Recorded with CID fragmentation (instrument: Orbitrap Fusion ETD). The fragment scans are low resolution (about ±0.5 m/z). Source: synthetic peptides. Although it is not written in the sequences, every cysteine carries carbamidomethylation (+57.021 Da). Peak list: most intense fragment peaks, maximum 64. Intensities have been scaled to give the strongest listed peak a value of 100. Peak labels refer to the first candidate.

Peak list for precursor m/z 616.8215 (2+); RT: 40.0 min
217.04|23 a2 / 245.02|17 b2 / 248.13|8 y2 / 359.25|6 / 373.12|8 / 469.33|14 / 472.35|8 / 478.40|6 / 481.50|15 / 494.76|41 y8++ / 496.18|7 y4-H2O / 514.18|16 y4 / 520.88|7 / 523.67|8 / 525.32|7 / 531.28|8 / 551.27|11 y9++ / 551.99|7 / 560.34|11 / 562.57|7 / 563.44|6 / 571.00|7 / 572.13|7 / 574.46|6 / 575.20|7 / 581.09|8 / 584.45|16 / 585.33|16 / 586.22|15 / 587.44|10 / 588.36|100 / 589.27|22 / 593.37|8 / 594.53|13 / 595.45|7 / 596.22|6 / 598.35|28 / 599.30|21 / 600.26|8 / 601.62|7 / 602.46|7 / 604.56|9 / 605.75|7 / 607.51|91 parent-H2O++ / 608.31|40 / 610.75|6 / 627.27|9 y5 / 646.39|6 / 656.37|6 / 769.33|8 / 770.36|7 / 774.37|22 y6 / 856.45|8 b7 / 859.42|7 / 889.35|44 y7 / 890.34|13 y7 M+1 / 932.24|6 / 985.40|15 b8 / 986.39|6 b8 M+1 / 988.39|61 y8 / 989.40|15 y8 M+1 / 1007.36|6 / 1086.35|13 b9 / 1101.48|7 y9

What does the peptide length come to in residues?
Residues: 10.

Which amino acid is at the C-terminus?
Lysine [K].

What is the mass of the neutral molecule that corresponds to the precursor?
The calculation (m/z − 1.00728) × 2 returns 1231.628 Da.

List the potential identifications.
MLVDFLHETK
Confidence in the match: confident, 99%
Lower-ranked matches: -

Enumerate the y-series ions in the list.
y2, y4, y5, y6, y7, y8 and y9.

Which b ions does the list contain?
b2, b7, b8 and b9.

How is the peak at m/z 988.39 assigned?
m/z 988.39 is y8: the last 8 residues (VDFLHETK), charge 1+.